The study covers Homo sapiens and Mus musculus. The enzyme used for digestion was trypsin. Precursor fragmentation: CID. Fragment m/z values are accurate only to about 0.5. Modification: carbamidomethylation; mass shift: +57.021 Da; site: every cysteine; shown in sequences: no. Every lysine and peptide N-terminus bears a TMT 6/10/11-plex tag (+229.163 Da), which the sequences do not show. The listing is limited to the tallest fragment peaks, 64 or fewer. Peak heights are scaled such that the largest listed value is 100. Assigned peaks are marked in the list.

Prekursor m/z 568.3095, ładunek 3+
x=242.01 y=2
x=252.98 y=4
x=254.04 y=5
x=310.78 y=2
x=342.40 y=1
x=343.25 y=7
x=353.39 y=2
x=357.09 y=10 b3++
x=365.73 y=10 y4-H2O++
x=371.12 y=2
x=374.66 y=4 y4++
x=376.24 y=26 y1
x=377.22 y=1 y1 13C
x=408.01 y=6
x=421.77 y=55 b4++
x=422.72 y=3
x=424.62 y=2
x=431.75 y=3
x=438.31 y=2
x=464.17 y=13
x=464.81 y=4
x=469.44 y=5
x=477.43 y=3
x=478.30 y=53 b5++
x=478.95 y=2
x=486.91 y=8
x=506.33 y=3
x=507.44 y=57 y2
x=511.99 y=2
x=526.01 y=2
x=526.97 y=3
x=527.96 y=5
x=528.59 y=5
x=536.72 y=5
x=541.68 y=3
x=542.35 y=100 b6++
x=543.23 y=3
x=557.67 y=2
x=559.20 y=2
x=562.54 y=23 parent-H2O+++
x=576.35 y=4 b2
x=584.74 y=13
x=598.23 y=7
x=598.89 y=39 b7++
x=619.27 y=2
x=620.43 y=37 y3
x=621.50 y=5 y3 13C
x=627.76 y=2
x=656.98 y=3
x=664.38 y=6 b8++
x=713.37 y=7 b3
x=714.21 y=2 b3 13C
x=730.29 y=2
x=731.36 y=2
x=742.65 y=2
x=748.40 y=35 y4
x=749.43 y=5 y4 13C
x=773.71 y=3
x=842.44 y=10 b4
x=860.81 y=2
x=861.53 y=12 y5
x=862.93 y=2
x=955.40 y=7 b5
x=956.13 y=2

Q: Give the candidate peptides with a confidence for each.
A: WCHEIQIMK
Assignment confidence: 0.99
Alternative assignments: -